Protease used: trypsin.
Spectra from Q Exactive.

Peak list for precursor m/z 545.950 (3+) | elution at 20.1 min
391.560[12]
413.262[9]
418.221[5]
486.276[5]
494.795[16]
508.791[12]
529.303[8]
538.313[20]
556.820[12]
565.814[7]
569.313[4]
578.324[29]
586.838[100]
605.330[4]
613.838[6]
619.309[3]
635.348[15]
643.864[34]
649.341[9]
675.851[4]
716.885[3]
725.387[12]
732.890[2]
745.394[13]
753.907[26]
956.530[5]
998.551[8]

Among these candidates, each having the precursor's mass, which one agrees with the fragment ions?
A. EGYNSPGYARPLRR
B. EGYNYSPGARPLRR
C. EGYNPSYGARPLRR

Candidate C, EGYNPSYGARPLRR. Ion types: b and y; matched: 5 for A, 5 for B and 7 for C.

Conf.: near certain
Assigned peaks:
413.26,y7++
486.28,y8-NH3++
494.80,y8++
529.30,y9-H2O++
538.31,y9++
578.32,y10-NH3++
586.84,y10++
635.35,y11-NH3++
643.86,y11++
716.89,y12-NH3++
725.39,y12++
745.39,y13-NH3++
753.91,y13++